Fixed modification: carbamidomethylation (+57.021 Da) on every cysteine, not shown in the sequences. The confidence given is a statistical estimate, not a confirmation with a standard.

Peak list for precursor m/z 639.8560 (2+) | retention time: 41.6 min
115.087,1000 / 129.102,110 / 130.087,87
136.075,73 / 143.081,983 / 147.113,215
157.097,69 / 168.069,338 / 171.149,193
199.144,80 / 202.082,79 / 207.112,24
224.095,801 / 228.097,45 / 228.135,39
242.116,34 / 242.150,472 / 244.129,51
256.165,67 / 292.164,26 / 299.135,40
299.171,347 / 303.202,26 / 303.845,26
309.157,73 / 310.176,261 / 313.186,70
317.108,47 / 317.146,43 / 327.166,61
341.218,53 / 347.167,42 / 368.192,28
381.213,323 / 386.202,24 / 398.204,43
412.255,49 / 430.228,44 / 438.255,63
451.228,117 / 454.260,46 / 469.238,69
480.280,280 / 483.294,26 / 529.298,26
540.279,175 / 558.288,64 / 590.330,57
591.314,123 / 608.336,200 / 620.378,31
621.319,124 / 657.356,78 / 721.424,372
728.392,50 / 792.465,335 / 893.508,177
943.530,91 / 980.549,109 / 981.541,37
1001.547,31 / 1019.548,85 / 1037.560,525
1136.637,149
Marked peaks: y1+ +K 147.113, y2+ +Y 310.176, y3+ +A 381.213, y4+ +V 480.280, y5+ +Q 608.336, y6+ +L 721.424, y7+ +A 792.465, y8+ +T 893.508, y9+ +S 980.549, y10+ +G 1037.560, y11+ +V 1136.637, b1+ +[Carbamyl]-V 143.081, b2+ +V 242.150, b3+ +G 299.171, b4+ +S 386.202, b6+ +TA 558.288, y1-H2O+ 129.102, y1-NH3+ 130.087, y2-H2O+ 292.164, y5-NH3+ 591.314, y8-H2O++ 438.255, y10-H2O+ 1019.548, b4-H2O+ 368.192, b5-H2O+ 469.238, b6-H2O+ 540.279, a1+ 115.087, VG internal 157.097, QV internal 228.135, VGS internal 244.129, ALQ internal 313.186, GSTA internal 317.146, LQV internal 341.218, ALQV internal 412.255, imm(Y) 136.075
Putative peptide: [Carbamyl]-VVGSTALQVAYK (confidence 0.85)
Modified residues: carbamylation on the N-terminus
Elemental formula: C57H95N15O18
Monoisotopic mass: 1277.6980 Da
Explained intensity: 72%
Organism: Mus musculus
Neutral mass: 1277.697 Da

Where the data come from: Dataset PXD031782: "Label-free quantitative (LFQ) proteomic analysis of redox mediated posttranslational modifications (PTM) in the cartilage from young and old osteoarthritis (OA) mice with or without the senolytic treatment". Organism of origin: Mus musculus. Sample conditions: strain: C57BL/6; material: knee joint cartilage; health: osteoarthritis (anterior cruciate ligament transection). Proteolytic enzyme: trypsin. Analysis was carried out on Q Exactive HF.